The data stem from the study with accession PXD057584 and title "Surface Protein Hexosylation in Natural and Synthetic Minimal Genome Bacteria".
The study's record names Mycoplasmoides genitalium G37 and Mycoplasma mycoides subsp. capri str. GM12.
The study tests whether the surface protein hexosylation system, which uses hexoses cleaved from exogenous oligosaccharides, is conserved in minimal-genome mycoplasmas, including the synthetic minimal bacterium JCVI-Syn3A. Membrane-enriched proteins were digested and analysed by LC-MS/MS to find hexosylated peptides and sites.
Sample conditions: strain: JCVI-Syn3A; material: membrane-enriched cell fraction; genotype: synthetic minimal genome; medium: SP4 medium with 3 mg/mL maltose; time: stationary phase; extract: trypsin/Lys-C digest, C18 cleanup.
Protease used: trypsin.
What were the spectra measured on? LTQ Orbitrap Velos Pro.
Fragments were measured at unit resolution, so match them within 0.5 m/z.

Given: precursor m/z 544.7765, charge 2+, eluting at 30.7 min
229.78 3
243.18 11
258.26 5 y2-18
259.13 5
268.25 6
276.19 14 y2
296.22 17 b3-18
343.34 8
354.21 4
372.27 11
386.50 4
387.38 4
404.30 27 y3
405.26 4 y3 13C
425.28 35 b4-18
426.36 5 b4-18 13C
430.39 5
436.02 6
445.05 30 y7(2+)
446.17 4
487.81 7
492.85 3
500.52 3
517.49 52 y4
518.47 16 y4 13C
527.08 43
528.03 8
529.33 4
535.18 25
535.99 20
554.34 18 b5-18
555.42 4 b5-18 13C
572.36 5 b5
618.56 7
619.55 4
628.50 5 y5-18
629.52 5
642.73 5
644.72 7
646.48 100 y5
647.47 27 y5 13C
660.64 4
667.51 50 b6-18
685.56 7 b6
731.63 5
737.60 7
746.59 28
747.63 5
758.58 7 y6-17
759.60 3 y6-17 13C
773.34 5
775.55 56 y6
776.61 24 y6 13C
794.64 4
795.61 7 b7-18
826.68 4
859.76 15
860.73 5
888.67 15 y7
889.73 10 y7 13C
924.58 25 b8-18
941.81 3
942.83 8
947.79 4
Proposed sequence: EALEELQEK
Match confidence: 0.99
Modifications: none
Formula: C46H77N11O19
Calculated monoisotopic mass: 1087.5397 Da
Error: -1.2 ppm
Matched intensity: 65%
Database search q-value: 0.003